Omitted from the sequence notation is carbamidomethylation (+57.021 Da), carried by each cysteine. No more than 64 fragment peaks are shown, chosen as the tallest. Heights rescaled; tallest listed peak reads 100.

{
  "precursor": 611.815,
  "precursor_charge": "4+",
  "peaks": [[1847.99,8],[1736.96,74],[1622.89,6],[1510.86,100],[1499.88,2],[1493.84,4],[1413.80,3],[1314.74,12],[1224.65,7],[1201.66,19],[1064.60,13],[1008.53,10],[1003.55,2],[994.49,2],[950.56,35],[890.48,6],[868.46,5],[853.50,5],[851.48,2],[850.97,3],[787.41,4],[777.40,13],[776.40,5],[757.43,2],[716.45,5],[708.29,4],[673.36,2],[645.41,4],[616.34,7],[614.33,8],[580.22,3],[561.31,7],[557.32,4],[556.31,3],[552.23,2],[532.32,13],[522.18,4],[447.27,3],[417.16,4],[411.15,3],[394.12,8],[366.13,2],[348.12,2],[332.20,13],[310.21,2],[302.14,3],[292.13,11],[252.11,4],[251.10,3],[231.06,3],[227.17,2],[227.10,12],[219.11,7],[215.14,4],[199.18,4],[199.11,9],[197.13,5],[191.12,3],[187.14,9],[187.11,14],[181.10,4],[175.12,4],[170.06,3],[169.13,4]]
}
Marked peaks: y1 at 175.12; y4 at 532.32; y5 at 645.41; y6 at 716.45; y7 at 853.50; y8 at 950.56; y9 at 1064.60; y10 at 1201.66; y11 at 1314.74; y12 at 1413.80; y13 at 1510.86; y15 at 1736.96; b2 at 187.11; b3 at 302.14; b4 at 417.16; b5 at 580.22; b6 at 708.29; y13-17 at 1493.84; y14-17 at 1622.89; y16-17 at 1847.99; a5 at 552.23; internal-PV-28 at 169.13; internal-PV at 197.13; internal-PE-28 at 199.11; internal-PE at 227.10; internal-DD at 231.06; internal-HN at 252.11; internal-YQ at 292.13; internal-PVI at 310.21; internal-DDY at 394.12; internal-PVIH at 447.27; internal-DDYQ at 522.18; internal-PVIHN at 561.31; internal-PEPVIH at 673.36
Proposed peptide: SVDDYQPEPVIHNPHALPLFR
Est. probability: 99%
PTMs: none; Monoisotopic mass: 2443.2284 Da; Bond coverage: 16 of 20; Precursor neutral mass: 2443.231 Da; Order not shown by the fragments: S1-V2, P7-E8, P18-F20

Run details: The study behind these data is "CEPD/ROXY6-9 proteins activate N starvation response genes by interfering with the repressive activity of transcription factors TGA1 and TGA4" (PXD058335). In terms of species, the sample is from Arabidopsis thaliana. Sample conditions: strain: Col-0; material: root; treatment: biotin 150 µM, 1 h; extract: streptavidin pull-down of biotinylated proteins. Proteolytic enzyme: trypsin. Measured on Q Exactive HF. Fragment m/z values are singly charged equivalents where a charge could be assigned, and as recorded otherwise.